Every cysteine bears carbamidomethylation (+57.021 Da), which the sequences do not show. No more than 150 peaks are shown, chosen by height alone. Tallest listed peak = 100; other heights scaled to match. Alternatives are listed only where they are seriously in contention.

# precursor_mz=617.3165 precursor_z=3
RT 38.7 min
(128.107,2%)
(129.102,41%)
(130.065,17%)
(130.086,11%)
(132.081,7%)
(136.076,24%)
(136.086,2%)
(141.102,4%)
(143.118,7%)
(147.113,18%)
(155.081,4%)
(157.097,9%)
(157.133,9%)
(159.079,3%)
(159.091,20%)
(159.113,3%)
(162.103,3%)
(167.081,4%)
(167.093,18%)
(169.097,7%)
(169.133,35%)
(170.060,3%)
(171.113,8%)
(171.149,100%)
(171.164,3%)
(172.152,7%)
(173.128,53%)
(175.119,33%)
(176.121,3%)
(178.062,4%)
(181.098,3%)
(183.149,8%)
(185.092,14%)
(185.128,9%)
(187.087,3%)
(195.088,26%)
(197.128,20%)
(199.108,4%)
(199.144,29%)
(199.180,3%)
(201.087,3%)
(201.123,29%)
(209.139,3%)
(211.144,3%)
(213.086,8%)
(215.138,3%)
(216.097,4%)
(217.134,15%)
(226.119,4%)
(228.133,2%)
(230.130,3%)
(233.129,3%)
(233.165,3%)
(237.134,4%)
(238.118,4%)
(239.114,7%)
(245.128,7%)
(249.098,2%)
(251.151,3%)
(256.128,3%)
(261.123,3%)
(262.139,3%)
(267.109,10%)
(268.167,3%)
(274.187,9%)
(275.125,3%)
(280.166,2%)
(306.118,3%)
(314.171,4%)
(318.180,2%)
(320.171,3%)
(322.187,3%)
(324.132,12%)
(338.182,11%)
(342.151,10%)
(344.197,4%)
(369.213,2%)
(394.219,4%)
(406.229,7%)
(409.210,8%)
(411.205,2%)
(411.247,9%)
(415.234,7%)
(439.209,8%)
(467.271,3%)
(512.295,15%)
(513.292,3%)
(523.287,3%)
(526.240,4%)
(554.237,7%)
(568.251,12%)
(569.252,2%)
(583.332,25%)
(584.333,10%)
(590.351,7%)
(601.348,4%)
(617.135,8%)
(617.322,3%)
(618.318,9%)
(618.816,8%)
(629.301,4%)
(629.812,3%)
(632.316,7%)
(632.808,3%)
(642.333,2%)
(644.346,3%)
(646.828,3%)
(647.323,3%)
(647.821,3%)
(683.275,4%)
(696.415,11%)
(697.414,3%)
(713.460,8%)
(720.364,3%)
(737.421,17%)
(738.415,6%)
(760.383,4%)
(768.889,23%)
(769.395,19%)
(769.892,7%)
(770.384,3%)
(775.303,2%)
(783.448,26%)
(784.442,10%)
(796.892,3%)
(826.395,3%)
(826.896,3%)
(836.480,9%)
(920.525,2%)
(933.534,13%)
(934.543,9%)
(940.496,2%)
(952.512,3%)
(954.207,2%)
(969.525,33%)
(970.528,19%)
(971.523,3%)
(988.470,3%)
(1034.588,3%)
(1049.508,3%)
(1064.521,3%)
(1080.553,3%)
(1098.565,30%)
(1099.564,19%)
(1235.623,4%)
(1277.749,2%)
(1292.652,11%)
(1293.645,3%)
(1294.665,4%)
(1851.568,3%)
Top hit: VVDPFGHEWSIATHVR (prob. 99%)
Calculated monoisotopic mass: 1848.9271 Da
Precursor error: +0.3 ppm
Intensity explained: 41%
Protein: VOC family protein (EHO51_01675, A0A3G8M1M1)
Measured neutral mass: 1848.928 Da
Stretches of unproven order: P4-F5
Peak annotations: 159.09 (immonium W), 171.15 (a2), 172.15 (a2 M+1), 175.12 (y1), 176.12 (y1 M+1), 199.14 (b2), 274.19 (y2), 306.12 (internal GHE-H2O), 314.17 (b3), 320.17 (internal THV-H2O), 324.13 (internal GHE), 338.18 (internal THV), 394.22 (y3-NH3), 411.25 (y3), 439.21 (internal PFGH), 512.30 (y4), 568.25 (internal PFGHE), 569.25 (internal PFGHE M+1), 583.33 (y5), 584.33 (y5 M+1), 646.83 (y11 2+), 696.42 (y6), 697.41 (y6 M+1), 760.38 (y13-NH3 2+), 768.89 (y13 2+), 769.40 (y13 2+ M+1), 769.89 (y13 2+ M+2), 783.45 (y7), 826.40 (y14 2+), 826.90 (y14 2+ M+1), 969.53 (y8), 970.53 (y8 M+1), 971.52 (y8 M+2), 1080.55 (y9-H2O), 1098.57 (y9), 1099.56 (y9 M+1), 1235.62 (y10), 1292.65 (y11), 1293.65 (y11 M+1)

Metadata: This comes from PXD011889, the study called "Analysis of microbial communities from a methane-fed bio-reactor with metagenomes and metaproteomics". The sample: organism: bioreactor microbial community (Methylocystis, Pseudoxanthomonas, Meiothermus); treatment: methane with selenate as electron acceptor. The peptides result from digestion with trypsin. The instrument was Q Exactive Plus, and the fragmentation method was HCD.